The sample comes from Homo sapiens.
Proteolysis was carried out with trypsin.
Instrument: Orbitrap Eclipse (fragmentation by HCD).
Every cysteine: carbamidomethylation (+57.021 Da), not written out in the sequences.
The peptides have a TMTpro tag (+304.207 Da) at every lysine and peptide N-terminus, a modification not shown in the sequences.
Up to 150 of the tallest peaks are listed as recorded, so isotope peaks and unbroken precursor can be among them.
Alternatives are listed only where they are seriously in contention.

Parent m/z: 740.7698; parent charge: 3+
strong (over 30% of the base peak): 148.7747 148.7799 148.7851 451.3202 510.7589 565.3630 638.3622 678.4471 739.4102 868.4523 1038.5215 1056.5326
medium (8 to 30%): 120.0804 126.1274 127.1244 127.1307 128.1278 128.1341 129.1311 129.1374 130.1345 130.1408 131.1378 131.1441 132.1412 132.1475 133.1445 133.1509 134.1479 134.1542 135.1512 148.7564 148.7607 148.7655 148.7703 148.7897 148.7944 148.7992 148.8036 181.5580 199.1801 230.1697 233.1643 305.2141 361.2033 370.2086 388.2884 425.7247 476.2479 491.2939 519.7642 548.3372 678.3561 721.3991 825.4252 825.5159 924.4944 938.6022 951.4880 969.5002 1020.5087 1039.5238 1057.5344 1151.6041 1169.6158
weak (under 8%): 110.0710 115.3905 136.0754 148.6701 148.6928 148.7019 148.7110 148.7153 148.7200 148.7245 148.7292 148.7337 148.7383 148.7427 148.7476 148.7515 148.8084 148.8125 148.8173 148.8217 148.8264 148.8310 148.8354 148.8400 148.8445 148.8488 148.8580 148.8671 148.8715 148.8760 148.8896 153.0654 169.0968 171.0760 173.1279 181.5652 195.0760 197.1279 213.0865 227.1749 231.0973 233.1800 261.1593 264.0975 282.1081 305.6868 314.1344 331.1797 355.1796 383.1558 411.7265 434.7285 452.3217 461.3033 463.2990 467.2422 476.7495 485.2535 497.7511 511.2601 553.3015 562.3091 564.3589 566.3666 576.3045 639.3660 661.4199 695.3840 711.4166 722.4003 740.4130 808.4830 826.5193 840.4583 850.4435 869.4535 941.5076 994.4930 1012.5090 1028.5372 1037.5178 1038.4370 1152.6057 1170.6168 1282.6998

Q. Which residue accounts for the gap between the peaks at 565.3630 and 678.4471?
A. That is a gap of 113.0841, so it matches leucine or isoleucine (L/I) (residue mass 113.0841).

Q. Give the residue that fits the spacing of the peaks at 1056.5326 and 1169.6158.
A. The spacing comes out at 113.0832. That corresponds to leucine or isoleucine (L/I), residue mass 113.0841.

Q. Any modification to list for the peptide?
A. No, none to report.

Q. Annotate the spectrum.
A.
* 451.32 = y1 +K
* 565.36 = y2 +N
* 678.45 = y3 +L
* 825.52 = y4 +F
* 938.60 = y5 +L
* 491.29 = b1 +W
* 638.36 = b2 +F
* 868.45 = b4 +TE
* 969.50 = b5 +T
* 1056.53 = b6 +S
* 1169.62 = b7 +I
* 1282.70 = b8 +I
* 548.34 = y2-NH3
* 661.42 = y3-NH3
* 808.48 = y4-NH3
* 721.40 = b3-H2O
* 850.44 = b4-H2O
* 951.49 = b5-H2O
* 1038.52 = b6-H2O
* 1151.60 = b7-H2O
* 463.30 = a1
* 711.42 = a3
* 840.46 = a4
* 941.51 = a5
* 1028.54 = a6
* 199.18 = internal II-CO
* 213.09 = internal TE-H2O
* 227.17 = internal II
* 231.10 = internal TE
* 233.16 = internal LF-CO
* 261.16 = internal LF
* 120.08 = Imm-F
* 305.21 = whole tag
* 126.13 = reporter ion
* 127.12 = reporter ion
* 127.13 = reporter ion
* 128.13 = reporter ion
* 128.13 = reporter ion
* 129.13 = reporter ion
* 129.14 = reporter ion
* 130.13 = reporter ion
* 130.14 = reporter ion
* 131.14 = reporter ion
* 131.14 = reporter ion
* 132.14 = reporter ion
* 132.15 = reporter ion
* 133.14 = reporter ion
* 133.15 = reporter ion
* 134.15 = reporter ion
* 134.15 = reporter ion
* 135.15 = reporter ion
* 452.32 = y1 13C
* 566.37 = y2 13C
* 639.37 = b2 13C
* 722.40 = b3-H2O 13C
* 826.52 = y4 13C
* 869.45 = b4 13C
* 1039.52 = b6-H2O 13C
* 1057.53 = b6 13C
* 1152.61 = b7-H2O 13C
* 1170.62 = b7 13C

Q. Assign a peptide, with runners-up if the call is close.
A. WFTETSIILFLNK [0.99]

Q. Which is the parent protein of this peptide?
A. Guanine nucleotide-binding protein G(i) subunit alpha-3 (GNAI3, P08754), residues 258 to 270.